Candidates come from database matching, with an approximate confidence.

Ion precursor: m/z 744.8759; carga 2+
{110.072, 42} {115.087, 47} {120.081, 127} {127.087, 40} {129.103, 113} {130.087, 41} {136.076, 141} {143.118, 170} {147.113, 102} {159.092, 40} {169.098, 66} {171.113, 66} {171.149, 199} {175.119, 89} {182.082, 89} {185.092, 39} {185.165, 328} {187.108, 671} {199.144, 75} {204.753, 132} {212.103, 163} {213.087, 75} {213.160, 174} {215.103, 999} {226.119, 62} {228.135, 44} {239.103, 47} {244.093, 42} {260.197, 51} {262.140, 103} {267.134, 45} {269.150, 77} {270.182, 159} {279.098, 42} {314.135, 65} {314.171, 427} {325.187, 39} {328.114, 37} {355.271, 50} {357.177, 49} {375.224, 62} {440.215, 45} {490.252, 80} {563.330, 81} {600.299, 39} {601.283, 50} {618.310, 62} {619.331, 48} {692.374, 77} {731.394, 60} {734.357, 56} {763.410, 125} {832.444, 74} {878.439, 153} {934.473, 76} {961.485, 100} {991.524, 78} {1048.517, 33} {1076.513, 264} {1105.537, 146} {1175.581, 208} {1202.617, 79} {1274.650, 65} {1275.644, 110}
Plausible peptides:
#1 DVVVDETLQDIDK (almost certain)
PTMs: none
Formula: C63H105N15O26
Monoisotopic mass: 1487.7355 Da
Error: +1.2 ppm
Intensity explained: 52%
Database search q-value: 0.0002
Observed mass: 1487.737 Da
Fragment annotation: 129.103 y1-H2O | 130.087 y1-NH3 | 147.113 y1 | 171.149 int(VV-CO) | 187.108 a2 | 199.144 int(VV) | 215.103 b2 | 244.093 int(QD) | 262.140 y2 | 314.171 b3 | 357.177 int(LQD) | 375.224 y3 | 490.252 y4 | 600.299 y5-H2O | 601.283 y5-NH3 | 618.310 y5 | 731.394 y6 | 832.444 y7 | 961.485 y8 | 1076.513 y9 | 1175.581 y10 | 1274.650 y11

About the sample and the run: Enzyme used for proteolysis: trypsin. The data come from Q Exactive.